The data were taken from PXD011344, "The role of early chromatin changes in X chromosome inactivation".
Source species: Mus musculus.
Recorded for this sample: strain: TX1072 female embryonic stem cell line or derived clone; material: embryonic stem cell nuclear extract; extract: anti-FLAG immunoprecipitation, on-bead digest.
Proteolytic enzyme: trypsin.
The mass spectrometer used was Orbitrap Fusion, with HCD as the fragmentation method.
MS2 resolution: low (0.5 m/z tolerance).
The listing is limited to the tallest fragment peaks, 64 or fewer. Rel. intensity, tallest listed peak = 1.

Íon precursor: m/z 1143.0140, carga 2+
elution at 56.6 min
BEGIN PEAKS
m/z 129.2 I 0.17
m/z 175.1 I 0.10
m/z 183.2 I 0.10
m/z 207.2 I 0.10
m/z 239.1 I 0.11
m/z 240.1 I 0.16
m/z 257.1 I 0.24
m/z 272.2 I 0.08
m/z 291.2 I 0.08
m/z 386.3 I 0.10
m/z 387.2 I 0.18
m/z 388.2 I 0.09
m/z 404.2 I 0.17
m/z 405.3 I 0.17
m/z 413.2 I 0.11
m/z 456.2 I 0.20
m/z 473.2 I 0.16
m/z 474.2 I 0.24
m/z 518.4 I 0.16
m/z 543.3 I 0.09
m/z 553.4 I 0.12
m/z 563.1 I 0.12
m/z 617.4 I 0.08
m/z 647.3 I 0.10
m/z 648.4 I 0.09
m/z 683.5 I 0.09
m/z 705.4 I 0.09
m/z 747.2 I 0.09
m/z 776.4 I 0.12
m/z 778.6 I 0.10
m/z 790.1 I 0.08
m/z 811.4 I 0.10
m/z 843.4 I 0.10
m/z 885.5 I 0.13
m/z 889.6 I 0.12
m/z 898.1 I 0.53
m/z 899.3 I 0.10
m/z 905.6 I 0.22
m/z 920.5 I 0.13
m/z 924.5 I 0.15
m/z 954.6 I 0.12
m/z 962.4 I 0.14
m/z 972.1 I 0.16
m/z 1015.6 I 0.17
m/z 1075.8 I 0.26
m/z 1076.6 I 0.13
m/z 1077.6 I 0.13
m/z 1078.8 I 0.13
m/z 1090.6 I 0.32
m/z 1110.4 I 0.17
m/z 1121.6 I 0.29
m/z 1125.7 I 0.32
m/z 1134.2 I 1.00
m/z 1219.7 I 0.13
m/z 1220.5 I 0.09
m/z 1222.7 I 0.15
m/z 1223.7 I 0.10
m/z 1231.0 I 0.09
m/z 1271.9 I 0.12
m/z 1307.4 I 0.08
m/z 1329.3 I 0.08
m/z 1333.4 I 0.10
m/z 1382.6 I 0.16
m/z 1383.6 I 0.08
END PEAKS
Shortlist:
- QQFSPLSDYEGQEEELNGSK (prob. 99%)
PTMs: none; Error: +0.1 ppm; Bonds covered: 12 of 19; Species: Mus musculus; Measured neutral mass: 2284.013 Da
Fragment ions:
BEGIN PEAKS
m/z 129.2 I 0.17 <y1-H2O>
m/z 175.1 I 0.10 <n/a>
m/z 183.2 I 0.10 <n/a>
m/z 207.2 I 0.10 <n/a>
m/z 239.1 I 0.11 <b2-H2O>
m/z 240.1 I 0.16 <b2-NH3>
m/z 257.1 I 0.24 <b2>
m/z 272.2 I 0.08 <n/a>
m/z 291.2 I 0.08 <y3>
m/z 386.3 I 0.10 <b3-H2O>
m/z 387.2 I 0.18 <b3-NH3>
m/z 388.2 I 0.09 <n/a>
m/z 404.2 I 0.17 <b3>
m/z 405.3 I 0.17 <y4>
m/z 413.2 I 0.11 <n/a>
m/z 456.2 I 0.20 <n/a>
m/z 473.2 I 0.16 <b4-H2O>
m/z 474.2 I 0.24 <b4-NH3>
m/z 518.4 I 0.16 <y5>
m/z 543.3 I 0.09 <n/a>
m/z 553.4 I 0.12 <n/a>
m/z 563.1 I 0.12 <n/a>
m/z 617.4 I 0.08 <n/a>
m/z 647.3 I 0.10 <y6>
m/z 648.4 I 0.09 <n/a>
m/z 683.5 I 0.09 <b6-H2O>
m/z 705.4 I 0.09 <n/a>
m/z 747.2 I 0.09 <n/a>
m/z 776.4 I 0.12 <y7>
m/z 778.6 I 0.10 <n/a>
m/z 790.1 I 0.08 <n/a>
m/z 811.4 I 0.10 <n/a>
m/z 843.4 I 0.10 <n/a>
m/z 885.5 I 0.13 <b8-H2O>
m/z 889.6 I 0.12 <n/a>
m/z 898.1 I 0.53 <y16^2>
m/z 899.3 I 0.10 <n/a>
m/z 905.6 I 0.22 <y8>
m/z 920.5 I 0.13 <n/a>
m/z 924.5 I 0.15 <n/a>
m/z 954.6 I 0.12 <n/a>
m/z 962.4 I 0.14 <n/a>
m/z 972.1 I 0.16 <n/a>
m/z 1015.6 I 0.17 <n/a>
m/z 1075.8 I 0.26 <n/a>
m/z 1076.6 I 0.13 <n/a>
m/z 1077.6 I 0.13 <n/a>
m/z 1078.8 I 0.13 <n/a>
m/z 1090.6 I 0.32 <y10>
m/z 1110.4 I 0.17 <n/a>
m/z 1121.6 I 0.29 <n/a>
m/z 1125.7 I 0.32 <n/a>
m/z 1134.2 I 1.00 <precursor-H2O^2>
m/z 1219.7 I 0.13 <y11>
m/z 1220.5 I 0.09 <y11+i>
m/z 1222.7 I 0.15 <n/a>
m/z 1223.7 I 0.10 <n/a>
m/z 1231.0 I 0.09 <n/a>
m/z 1271.9 I 0.12 <n/a>
m/z 1307.4 I 0.08 <n/a>
m/z 1329.3 I 0.08 <n/a>
m/z 1333.4 I 0.10 <n/a>
m/z 1382.6 I 0.16 <y12>
m/z 1383.6 I 0.08 <y12+i>
END PEAKS